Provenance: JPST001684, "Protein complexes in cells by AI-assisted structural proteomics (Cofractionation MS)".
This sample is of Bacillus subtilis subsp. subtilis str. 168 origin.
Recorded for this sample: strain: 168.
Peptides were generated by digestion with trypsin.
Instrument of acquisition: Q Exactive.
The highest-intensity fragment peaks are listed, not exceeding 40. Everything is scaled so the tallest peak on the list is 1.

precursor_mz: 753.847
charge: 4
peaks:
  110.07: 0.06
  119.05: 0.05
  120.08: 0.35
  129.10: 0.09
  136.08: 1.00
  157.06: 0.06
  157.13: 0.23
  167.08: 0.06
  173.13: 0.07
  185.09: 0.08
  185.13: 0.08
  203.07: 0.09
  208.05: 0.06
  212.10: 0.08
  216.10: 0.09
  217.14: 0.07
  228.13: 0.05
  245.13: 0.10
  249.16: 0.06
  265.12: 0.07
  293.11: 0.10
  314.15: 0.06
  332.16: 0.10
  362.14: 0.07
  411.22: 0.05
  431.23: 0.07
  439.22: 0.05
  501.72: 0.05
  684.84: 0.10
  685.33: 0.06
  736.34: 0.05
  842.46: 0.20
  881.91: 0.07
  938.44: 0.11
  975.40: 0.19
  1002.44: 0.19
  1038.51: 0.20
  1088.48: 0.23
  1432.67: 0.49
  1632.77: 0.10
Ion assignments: y6 at 736.34, y8 at 1002.44, y8++ at 501.72, y12 at 1432.67, y14 at 1632.77, b2 at 203.07, b8 at 975.40, b9 at 1088.48, y8-CH4SO at 938.44, internal-PS-H2O at 167.08, internal-PS at 185.09, internal-SQ at 216.10, internal-YE-CO at 265.12, internal-YE at 293.11, internal-PSF-H2O at 314.15, internal-PSF at 332.16, internal-PSFV at 431.23, H immonium at 110.07, F immonium at 120.08, Y immonium at 136.08
Putative IDs:
- SDDDKWLDLYESLPSFVHESQAM(+15.99)QR - 90%
Calculated monoisotopic mass: 3011.3607 Da | Share of listed intensity explained: 66% | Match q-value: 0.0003 | Precursor neutral mass: 3011.359 Da | Residues whose order the peaks leave open: S1-D2, D3-D8, Y10-E11, S12-L13, P14-V17, H18-E19, S20-R25